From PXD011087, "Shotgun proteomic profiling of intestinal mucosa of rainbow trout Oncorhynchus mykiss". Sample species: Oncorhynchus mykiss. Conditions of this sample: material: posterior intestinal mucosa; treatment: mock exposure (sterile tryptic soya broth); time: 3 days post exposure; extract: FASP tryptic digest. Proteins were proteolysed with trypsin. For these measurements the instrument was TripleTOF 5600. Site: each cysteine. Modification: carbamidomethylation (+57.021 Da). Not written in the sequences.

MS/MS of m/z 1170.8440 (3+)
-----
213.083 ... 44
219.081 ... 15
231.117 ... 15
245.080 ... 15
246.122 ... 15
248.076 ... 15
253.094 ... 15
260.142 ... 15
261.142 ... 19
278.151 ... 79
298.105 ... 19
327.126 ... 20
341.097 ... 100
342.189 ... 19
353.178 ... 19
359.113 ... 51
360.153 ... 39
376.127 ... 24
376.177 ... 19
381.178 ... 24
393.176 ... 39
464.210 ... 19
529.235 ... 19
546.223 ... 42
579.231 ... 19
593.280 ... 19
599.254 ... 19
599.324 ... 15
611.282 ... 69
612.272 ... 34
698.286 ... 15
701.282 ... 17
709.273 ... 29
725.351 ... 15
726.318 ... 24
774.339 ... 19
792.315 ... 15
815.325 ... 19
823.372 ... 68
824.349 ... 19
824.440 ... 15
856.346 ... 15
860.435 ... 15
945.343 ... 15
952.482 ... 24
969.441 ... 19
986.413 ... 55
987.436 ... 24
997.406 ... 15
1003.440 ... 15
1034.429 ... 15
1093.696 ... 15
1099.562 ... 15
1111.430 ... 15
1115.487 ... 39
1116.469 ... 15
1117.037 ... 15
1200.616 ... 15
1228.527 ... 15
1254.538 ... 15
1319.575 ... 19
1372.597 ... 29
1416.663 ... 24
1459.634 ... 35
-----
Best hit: QSCLQTDEADMFFLIDHSGSIEYPDFADMK
Chance of being right: 90%
Chemical formula: C153H224N36O53S3; Precursor mass error: +0.0 ppm; Explained intensity: 45%
Peaks accounted for:
y2 278.151
y5 611.282
y7 823.372
y8 986.413
y3 393.176
internal-PDF 360.153
y9 1115.487
y13 1459.634
y6-NH3 709.273
y12 1372.597
y6 726.318
b3 376.127
y4 464.210
y5-H2O 593.280
b5-H2O 599.254
b7-H2O 815.325
y17^2+ 969.441
b6-NH3 701.282
y15^2+ 856.346
y2-H2O 260.142
b8-NH3 945.343
y10 1228.527
b22-NH3^2+ 1254.538